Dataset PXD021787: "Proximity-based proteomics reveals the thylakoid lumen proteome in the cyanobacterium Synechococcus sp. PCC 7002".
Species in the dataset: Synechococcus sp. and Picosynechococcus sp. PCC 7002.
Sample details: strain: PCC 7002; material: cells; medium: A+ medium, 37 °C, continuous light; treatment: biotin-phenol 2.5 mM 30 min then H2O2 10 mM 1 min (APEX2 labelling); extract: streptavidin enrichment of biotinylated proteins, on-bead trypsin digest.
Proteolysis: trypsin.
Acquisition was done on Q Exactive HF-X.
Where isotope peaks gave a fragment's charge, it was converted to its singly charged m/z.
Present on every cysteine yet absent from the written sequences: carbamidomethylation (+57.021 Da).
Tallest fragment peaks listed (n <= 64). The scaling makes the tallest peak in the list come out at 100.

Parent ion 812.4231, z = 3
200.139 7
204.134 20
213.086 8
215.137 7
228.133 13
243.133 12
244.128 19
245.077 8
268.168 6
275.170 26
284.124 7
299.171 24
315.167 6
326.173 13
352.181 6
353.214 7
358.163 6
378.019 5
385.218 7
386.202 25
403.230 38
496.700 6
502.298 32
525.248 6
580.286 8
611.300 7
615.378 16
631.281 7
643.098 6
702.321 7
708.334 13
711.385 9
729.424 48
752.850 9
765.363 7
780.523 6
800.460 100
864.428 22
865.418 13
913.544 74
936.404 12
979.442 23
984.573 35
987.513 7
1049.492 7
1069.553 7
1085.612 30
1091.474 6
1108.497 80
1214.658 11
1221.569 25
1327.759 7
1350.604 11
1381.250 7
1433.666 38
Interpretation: TAAAQHQGVDELETAIANLVQAGK, 99%
Elemental formula: C103H171N31O37 | Share of listed intensity explained: 84% | Bond coverage: 19 of 23 | Source protein: tRNA modification GTPase MnmE (mnmE, B1XKC3) | Protein positions: 361-384 | Observed mass: 2434.247 Da | Order taken from the database: T1-A3, Q5-H6, G23-K24
Annotation: 204.134 y2 +GK, 275.170 y3 +A, 403.230 y4 +Q, 502.298 y5 +V, 615.378 y6 +L, 729.424 y7 +N, 800.460 y8 +A, 913.544 y9 +I, 984.573 y10 +A, 1085.612 y11 +T, 1214.658 y12 +E, 1327.759 y13 +L, 244.128 b3 +TAA, 315.167 b4 +A, 580.286 b6 +QH, 708.334 b7 +Q, 765.363 b8 +G, 864.428 b9 +V, 979.442 b10 +D, 1108.497 b11 +E, 1221.569 b12 +L, 611.300 b12(2+), 1350.604 b13 +E, 385.218 y4-H2O, 386.202 y4-NH3, 1091.474 b11-NH3, 1433.666 b14-H2O, 752.850 b15-H2O(2+), 200.139 internal NL-CO, 215.137 internal EL-CO, 228.133 internal NL, 243.133 internal EL, 245.077 internal DE, 299.171 internal IAN